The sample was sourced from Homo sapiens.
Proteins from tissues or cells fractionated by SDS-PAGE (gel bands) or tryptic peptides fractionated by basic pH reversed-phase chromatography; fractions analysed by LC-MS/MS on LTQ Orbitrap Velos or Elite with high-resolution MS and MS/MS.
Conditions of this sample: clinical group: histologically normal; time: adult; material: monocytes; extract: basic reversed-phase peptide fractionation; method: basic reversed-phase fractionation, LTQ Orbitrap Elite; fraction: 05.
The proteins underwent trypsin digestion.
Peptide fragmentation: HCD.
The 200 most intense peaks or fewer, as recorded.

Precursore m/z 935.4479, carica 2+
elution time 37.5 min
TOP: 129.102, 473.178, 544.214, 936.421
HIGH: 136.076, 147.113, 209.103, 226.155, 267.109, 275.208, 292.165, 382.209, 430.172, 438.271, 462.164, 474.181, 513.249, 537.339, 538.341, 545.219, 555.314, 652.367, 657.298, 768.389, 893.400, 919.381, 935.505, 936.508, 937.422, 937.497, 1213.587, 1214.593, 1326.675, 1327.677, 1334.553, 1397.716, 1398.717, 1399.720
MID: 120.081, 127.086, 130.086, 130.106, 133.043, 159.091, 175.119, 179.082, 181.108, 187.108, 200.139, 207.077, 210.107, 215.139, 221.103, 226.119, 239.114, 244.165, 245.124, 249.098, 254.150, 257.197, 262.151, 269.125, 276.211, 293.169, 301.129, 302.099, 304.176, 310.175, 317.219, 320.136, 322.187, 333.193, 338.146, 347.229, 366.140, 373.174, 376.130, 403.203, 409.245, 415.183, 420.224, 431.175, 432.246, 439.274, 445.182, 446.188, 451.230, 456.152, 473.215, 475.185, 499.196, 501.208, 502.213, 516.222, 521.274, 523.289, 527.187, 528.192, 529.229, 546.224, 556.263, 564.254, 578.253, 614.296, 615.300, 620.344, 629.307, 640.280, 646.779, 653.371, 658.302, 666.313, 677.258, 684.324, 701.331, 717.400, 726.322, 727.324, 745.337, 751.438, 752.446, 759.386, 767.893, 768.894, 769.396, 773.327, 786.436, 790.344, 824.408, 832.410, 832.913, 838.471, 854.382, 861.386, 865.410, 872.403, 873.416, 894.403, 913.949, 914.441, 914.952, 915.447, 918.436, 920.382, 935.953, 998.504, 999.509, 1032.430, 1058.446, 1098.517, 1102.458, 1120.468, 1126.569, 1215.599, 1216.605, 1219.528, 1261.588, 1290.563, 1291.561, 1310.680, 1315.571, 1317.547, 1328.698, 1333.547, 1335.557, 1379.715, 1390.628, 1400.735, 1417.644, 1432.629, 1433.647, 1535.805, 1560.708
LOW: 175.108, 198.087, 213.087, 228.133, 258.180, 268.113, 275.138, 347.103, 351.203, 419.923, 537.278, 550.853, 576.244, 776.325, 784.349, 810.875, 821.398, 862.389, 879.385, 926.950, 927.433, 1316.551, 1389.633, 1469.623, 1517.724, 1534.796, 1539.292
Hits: {"[Carbamyl]-YEHALSQC[Carbamidomethyl]SVDVYKK": "confident"}
Error: +4.6 ppm
Matched intensity: 43%
Bonds covered: 14 of 14
Source protein: Dynactin subunit 1 (DCTN1, Q14203)
Taxon: Homo sapiens
Neutral mass: 1868.881 Da
Order not fixed by the main ion series: none
Assigned peaks:
147.113	y1
275.208	y2
438.271	y3
537.339	y4
652.367	y5
751.438	y6
838.471	y7
998.504	y8
1126.569	y9
1213.587	y10
1326.675	y11
1397.716	y12
767.893	y13 2+
832.410	y14 2+
207.077	b1
473.178	b3
544.214	b4
657.298	b5
1032.430	b8
1333.547	b11
1432.629	b12
129.102	y1-H2O
130.086	y1-NH3
257.197	y2-H2O
258.180	y2-NH3
1379.715	y12-H2O
726.322	b6-H2O
854.382	b7-H2O
179.082	a1
445.182	a3
516.222	a4
629.307	a5
320.136	internal-EHA-H2O
322.187	internal-HAL
338.146	internal-EHA
376.130	internal-SQC[Carbamidomethyl]
451.230	internal-EHAL
462.164	internal-C[Carbamidomethyl]SVD
133.043	imm. C(cam)
136.076	imm. Y
130.106	y1-H2O M+1
276.211	y2 M+1
439.274	y3 M+1
446.188	a3 M+1
474.181	b3 M+1
475.185	b3 M+2
538.341	y4 M+1
545.219	b4 M+1
546.224	b4 M+2
653.371	y5 M+1
658.302	b5 M+1
727.324	b6-H2O M+1
752.446	y6 M+1
768.389	y13 2+ M+1
768.894	y13 2+ M+2
769.396	y13 2+ M+3
832.913	y14 2+ M+1
999.509	y8 M+1
1214.593	y10 M+1
1215.599	y10 M+2
1216.605	y10 M+3
1327.677	y11 M+1
1334.553	b11 M+1
1335.557	b11 M+2